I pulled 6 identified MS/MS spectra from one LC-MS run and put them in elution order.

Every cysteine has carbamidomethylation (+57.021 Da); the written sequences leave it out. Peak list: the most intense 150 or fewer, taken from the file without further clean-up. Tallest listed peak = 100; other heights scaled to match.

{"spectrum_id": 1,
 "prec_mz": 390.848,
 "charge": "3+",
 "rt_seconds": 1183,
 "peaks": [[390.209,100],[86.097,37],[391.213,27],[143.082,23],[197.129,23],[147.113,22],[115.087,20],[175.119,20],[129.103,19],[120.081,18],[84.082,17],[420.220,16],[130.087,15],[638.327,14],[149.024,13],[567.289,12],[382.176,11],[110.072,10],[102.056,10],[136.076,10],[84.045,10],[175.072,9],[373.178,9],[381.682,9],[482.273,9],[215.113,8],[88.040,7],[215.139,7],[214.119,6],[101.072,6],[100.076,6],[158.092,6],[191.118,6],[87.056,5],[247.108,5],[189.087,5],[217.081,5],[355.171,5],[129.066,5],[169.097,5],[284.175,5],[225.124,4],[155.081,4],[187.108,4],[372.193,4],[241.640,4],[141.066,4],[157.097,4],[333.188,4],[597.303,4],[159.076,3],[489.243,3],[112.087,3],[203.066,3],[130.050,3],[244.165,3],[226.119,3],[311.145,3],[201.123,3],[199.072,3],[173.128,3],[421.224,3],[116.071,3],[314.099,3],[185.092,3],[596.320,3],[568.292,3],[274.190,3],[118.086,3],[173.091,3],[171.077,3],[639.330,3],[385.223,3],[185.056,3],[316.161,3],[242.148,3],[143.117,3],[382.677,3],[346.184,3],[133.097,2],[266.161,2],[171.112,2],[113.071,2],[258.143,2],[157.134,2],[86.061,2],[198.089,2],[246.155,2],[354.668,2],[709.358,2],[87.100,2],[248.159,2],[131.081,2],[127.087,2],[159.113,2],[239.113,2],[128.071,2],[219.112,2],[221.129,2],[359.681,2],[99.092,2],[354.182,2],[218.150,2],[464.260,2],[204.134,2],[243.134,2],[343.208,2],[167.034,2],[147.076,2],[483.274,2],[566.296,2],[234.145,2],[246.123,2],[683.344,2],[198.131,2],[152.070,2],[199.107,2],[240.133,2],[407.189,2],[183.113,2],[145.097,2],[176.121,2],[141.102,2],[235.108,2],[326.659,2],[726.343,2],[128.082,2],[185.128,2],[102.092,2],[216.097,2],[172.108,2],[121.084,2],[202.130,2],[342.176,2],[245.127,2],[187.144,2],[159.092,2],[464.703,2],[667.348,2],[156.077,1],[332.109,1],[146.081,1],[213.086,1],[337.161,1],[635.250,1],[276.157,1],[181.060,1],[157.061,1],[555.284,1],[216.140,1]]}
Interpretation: ELDSEDPTHK [99%]
Bond coverage: 8 of 9 | Protein's organism: Caenorhabditis elegans
Fragment annotation: 84.045 = Imm-E-18, 84.082 = Imm-K-17, 86.097 = Imm-L/I, 87.100 = Imm-L/I+i, 88.040 = Imm-D, 102.056 = a1, 110.072 = Imm-H, 129.103 = y1-18, 130.087 = y1-17, 147.113 = y1, 215.139 = a2, 216.140 = a2+i, 225.124 = b2-18, 241.640 = y4^2, 243.134 = b2, 266.161 = y2-18, 284.175 = y2, 314.099 = internal DSE-18, 332.109 = internal DSE, 354.668 = y6-18^2, 385.223 = y3, 407.189 = y7^2, 464.260 = y4-18, 464.703 = y8^2, 482.273 = y4, 483.274 = y4+i, 597.303 = y5, 726.343 = y6
Probably co-isolated: AAAFSSAR (2+, m/z 390.70): 143.082 = b2, 175.119 = y1, 214.119 = b3, 246.155 = y2, 333.188 = y3, 420.220 = y4, 567.289 = y5, 638.327 = y6

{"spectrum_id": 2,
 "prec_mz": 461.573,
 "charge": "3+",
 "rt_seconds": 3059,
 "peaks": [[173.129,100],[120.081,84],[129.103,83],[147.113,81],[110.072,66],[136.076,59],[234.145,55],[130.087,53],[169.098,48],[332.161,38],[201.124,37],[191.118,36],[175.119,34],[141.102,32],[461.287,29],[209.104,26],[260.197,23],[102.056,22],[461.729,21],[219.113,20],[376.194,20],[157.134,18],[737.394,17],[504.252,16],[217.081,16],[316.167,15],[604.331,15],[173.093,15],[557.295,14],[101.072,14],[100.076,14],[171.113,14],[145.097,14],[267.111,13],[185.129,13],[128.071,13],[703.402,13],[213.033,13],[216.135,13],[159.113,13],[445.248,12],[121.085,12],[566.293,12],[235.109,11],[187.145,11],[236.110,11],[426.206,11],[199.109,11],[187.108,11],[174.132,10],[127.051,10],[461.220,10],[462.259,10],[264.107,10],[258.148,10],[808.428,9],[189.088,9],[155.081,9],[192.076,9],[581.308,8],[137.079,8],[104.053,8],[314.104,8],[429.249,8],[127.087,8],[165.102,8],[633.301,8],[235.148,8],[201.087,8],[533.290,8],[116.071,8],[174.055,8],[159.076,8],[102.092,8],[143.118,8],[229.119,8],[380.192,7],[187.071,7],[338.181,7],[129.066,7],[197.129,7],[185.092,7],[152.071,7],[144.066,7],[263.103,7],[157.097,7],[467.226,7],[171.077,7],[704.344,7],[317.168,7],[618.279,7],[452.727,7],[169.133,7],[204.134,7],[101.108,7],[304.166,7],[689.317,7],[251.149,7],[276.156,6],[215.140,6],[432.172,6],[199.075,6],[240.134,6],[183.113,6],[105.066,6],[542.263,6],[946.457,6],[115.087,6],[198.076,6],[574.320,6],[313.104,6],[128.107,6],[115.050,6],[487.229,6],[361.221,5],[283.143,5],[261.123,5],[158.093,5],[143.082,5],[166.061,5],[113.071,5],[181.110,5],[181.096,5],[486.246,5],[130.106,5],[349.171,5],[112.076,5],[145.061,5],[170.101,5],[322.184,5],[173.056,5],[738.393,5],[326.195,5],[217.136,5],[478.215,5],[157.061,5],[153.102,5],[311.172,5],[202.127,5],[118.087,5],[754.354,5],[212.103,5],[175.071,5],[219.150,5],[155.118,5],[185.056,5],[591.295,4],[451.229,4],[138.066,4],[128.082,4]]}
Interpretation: VSIHEIAEQSNR [90%]
Bond coverage: 8 of 11 | Protein's organism: Caenorhabditis elegans
Fragment annotation: 101.072 = Imm-Q, 102.056 = Imm-E, 110.072 = Imm-H, 158.093 = y1-17, 159.113 = a2, 169.098 = b2-18, 170.101 = b2-18+i, 175.119 = y1, 187.108 = b2, 376.194 = y3, 486.246 = y4-18, 487.229 = y4-17, 504.252 = y4, 542.263 = y9^2, 566.293 = b5, 633.301 = y5, 946.457 = y8

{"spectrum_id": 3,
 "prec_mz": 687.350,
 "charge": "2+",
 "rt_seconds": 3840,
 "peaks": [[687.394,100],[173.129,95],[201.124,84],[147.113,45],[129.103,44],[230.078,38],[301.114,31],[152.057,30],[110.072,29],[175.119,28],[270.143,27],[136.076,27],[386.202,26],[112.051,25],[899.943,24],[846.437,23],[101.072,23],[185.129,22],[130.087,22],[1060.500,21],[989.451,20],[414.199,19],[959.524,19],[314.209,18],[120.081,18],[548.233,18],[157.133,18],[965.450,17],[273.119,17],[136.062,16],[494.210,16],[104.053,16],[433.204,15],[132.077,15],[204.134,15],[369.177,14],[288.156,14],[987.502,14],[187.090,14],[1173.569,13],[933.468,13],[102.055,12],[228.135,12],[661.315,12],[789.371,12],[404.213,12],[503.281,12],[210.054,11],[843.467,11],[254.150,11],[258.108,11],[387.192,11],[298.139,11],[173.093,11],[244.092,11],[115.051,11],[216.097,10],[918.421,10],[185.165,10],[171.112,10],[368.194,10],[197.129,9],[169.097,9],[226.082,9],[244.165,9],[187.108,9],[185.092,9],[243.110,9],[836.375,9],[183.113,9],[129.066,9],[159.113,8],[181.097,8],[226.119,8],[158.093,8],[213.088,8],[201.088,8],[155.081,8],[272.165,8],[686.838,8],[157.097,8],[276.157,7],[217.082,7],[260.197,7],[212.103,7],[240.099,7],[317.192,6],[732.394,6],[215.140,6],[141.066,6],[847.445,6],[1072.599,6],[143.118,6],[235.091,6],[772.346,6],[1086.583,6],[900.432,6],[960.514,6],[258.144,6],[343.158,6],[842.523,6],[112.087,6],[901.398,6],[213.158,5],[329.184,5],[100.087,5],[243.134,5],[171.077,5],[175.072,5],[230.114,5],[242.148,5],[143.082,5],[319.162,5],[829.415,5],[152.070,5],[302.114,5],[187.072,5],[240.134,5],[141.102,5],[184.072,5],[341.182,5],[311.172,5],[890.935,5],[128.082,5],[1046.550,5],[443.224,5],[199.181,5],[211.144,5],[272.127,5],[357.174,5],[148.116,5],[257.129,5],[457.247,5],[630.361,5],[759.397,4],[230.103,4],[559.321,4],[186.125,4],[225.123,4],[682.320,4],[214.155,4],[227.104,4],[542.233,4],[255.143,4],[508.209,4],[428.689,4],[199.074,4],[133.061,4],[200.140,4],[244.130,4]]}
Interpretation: TVLAAEQIDNDGK [99%]
Bond coverage: 11 of 12
Fragment annotation: 101.072 = Imm-Q, 102.055 = Imm-E, 129.103 = y1-18, 130.087 = y1-17, 147.113 = y1, 148.116 = y1+i, 173.129 = a2, 183.113 = b2-18, 186.125 = y2-18, 187.108 = y2-17, 201.124 = b2, 204.134 = y2, 314.209 = b3, 319.162 = y3, 343.158 = internal IDN, 357.174 = internal QID, 433.204 = y4, 548.233 = y5, 661.315 = y6, 772.346 = y7-17, 789.371 = y7, 901.398 = y8-17, 918.421 = y8, 989.451 = y9, 1060.500 = y10, 1173.569 = y11

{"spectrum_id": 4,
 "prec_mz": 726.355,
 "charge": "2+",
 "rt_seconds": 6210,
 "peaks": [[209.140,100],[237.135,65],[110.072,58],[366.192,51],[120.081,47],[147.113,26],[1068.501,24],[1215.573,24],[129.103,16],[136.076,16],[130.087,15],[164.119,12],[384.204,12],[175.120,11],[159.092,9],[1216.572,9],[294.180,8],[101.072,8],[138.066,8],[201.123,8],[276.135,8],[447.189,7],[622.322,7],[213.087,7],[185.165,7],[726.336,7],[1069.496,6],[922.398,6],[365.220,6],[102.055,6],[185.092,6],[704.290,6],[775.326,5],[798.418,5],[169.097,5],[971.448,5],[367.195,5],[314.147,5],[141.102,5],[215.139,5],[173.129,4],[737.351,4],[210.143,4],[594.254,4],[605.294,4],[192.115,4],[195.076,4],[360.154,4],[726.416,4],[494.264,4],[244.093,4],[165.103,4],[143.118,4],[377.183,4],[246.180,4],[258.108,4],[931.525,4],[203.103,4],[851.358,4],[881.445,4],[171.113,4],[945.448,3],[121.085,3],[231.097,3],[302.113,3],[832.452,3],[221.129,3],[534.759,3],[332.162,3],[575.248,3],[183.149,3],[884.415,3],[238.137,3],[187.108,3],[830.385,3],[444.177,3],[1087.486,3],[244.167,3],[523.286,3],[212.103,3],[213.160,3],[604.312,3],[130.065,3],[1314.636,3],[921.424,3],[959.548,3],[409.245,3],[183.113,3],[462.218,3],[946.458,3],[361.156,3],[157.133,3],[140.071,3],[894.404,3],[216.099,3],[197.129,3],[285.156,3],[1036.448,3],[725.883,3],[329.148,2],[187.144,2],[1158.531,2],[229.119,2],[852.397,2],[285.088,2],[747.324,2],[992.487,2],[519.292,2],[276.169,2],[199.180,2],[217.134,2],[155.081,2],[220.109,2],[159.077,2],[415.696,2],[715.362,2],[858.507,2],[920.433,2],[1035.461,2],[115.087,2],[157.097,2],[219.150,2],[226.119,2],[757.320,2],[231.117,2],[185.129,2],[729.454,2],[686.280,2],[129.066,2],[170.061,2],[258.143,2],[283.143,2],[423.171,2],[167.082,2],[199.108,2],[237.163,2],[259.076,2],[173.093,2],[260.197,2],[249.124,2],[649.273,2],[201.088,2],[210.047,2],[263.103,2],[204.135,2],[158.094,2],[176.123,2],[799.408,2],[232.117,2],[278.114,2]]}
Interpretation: HVFPSFDQEAFK [99%]
Bond coverage: 11 of 11 | Protein's organism: Caenorhabditis elegans
Fragment annotation: 101.072 = Imm-Q, 102.055 = Imm-E, 110.072 = Imm-H, 120.081 = Imm-F, 121.085 = Imm-F+i, 129.103 = y1-18, 130.087 = y1-17, 147.113 = y1, 157.097 = internal PS-28, 167.082 = internal PS-18, 173.093 = internal EA-28, 185.092 = internal PS, 201.088 = internal EA, 209.140 = a2, 210.143 = a2+i, 216.099 = internal DQ-28, 237.135 = b2, 238.137 = b2+i, 244.093 = internal DQ, 258.108 = internal QE, 263.103 = internal FD, 276.169 = y2-18, 294.180 = y2, 329.148 = internal QEA, 332.162 = internal FPS, 365.220 = y3, 366.192 = b3-18, 367.195 = b3-18+i, 384.204 = b3, 415.696 = b7^2, 444.177 = internal DQEA, 447.189 = internal PSFD, 494.264 = y4, 534.759 = y9^2, 575.248 = internal PSFDQ, 604.312 = y5-18, 605.294 = y5-17, 622.322 = y5, 704.290 = internal PSFDQE, 715.362 = b6, 737.351 = y6, 830.385 = b7, 884.415 = y7, 971.448 = y8, 1068.501 = y9, 1069.496 = y9+i, 1087.486 = b9, 1158.531 = b10, 1215.573 = y10, 1216.572 = y10+i, 1314.636 = y11
Probably co-isolated: ETFQM[Oxidation]FQNYVK (2+, m/z 725.84): 231.097 = b2, 246.180 = y2, 409.245 = y3, 523.286 = y4, 798.418 = y6, 945.448 = y7

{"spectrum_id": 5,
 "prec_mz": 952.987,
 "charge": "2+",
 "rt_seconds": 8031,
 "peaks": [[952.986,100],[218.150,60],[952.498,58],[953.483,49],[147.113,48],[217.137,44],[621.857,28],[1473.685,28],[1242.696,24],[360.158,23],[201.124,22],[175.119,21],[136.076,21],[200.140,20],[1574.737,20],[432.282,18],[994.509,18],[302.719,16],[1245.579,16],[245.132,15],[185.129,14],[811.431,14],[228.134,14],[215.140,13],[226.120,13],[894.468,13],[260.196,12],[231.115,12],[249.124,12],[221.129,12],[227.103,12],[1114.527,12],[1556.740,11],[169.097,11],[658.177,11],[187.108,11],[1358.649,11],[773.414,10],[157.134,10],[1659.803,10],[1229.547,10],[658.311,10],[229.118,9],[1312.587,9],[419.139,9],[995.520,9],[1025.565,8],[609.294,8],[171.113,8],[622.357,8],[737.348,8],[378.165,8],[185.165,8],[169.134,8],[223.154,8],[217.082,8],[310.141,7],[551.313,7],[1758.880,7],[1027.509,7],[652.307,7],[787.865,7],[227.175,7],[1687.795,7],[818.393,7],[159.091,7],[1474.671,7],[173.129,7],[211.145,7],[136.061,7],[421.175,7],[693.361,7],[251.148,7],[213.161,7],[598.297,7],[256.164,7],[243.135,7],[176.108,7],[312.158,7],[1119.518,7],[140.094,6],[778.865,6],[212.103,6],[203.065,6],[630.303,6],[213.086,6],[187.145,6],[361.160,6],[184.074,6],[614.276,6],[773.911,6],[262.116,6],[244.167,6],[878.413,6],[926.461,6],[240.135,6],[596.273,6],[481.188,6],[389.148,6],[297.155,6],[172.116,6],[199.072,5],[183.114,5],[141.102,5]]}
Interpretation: MIDSTDPERSILDTIAK [99%]
Bond coverage: 9 of 16 | Protein's organism: Caenorhabditis elegans
Fragment annotation: 147.113 = y1, 200.140 = y2-18, 201.124 = y2-17, 217.137 = a2, 218.150 = y2, 245.132 = b2, 360.158 = b3, 361.160 = b3+i, 419.139 = internal DSTD, 432.282 = y4, 614.276 = b11-18^2, 621.857 = y11^2, 622.357 = y11^2+i, 737.348 = b13^2, 773.414 = y14^2, 773.911 = y14^2+i, 778.865 = b14-18^2, 787.865 = b14^2, 952.986 = prec^2, 953.483 = prec^2+i, 1242.696 = y11, 1245.579 = b11, 1358.649 = b12, 1473.685 = b13, 1556.740 = b14-18, 1574.737 = b14, 1687.795 = b15, 1758.880 = b16

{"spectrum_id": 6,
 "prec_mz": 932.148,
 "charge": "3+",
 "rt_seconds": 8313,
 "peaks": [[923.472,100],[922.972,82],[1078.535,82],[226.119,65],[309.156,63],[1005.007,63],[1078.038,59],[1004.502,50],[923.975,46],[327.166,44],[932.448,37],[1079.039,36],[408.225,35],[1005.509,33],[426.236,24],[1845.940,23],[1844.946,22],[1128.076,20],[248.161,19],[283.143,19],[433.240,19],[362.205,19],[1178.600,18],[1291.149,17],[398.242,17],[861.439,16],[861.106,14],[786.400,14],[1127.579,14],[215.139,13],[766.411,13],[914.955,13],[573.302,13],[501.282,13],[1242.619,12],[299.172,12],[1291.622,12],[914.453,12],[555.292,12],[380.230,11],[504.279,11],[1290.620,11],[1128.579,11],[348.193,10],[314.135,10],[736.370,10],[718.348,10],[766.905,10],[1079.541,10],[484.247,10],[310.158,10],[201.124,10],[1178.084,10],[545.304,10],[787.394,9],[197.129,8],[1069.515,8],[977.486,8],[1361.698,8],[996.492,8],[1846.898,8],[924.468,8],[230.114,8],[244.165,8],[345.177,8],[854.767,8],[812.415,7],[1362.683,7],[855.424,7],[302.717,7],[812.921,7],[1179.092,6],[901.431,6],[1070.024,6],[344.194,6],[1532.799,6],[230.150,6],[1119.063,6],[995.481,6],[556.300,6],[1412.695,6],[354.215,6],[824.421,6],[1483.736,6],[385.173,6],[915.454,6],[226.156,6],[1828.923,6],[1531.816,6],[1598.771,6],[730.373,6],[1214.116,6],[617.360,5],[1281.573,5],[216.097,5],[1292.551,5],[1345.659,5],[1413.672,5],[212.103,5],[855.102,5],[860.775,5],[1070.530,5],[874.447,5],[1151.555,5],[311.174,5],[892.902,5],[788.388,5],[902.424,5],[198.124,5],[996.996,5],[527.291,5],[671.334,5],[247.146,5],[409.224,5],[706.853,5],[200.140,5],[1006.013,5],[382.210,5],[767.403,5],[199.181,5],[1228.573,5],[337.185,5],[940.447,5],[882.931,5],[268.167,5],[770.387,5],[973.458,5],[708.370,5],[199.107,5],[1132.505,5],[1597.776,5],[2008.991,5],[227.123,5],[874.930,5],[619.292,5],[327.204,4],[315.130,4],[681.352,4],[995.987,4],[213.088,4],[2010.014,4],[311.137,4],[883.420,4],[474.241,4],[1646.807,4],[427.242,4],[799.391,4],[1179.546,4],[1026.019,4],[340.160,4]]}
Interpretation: TIPGATVFYPTDAVSAERATELAANTK [99%]
Bond coverage: 14 of 26 | Protein's organism: Caenorhabditis elegans
Fragment annotation: 197.129 = b2-18, 212.103 = internal GAT-18, 215.139 = b2, 226.119 = internal PGA, 227.123 = internal PGA+i, 230.114 = internal GAT, 230.150 = y2-18, 248.161 = y2, 268.167 = internal IPG, 314.135 = internal PTD, 327.166 = internal PGAT, 344.194 = y3-18, 345.177 = y3-17, 348.193 = internal TVF, 362.205 = y3, 385.173 = internal PTDA, 426.236 = internal PGATV, 427.242 = internal PGATV+i, 433.240 = y4, 504.279 = y5, 573.302 = internal PGATVF, 617.360 = y6, 681.352 = y13^2, 766.411 = y15^2, 860.775 = y25^3, 861.106 = y25^3+i, 861.439 = y25^3+2i, 874.447 = y17^2, 914.453 = y18-17^2, 914.955 = y18-17^2+i, 915.454 = y18-17^2+2i, 922.972 = y18^2, 923.472 = y18^2+i, 923.975 = y18^2+2i, 995.481 = y19-18^2, 995.987 = y19-18^2+i, 996.492 = y19-18^2+2i, 996.996 = y19-18^2+3i, 1004.502 = y19^2, 1005.007 = y19^2+i, 1005.509 = y19^2+2i, 1006.013 = y19^2+3i, 1069.515 = y20-17^2, 1070.024 = y20-17^2+i, 1070.530 = y20-17^2+2i, 1078.038 = y20^2, 1078.535 = y20^2+i, 1079.039 = y20^2+2i, 1079.541 = y20^2+3i, 1119.063 = y21-17^2, 1127.579 = y21^2, 1128.076 = y21^2+i, 1128.579 = y21^2+2i, 1178.084 = y22^2, 1361.698 = y13, 1531.816 = y15, 1844.946 = y18, 1845.940 = y18+i

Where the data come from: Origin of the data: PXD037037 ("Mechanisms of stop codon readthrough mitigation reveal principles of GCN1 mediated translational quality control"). Species listed for the study: Caenorhabditis elegans and Homo sapiens. Digestion enzyme: trypsin. Acquisition details: instrument Q Exactive HF, fragmentation HCD.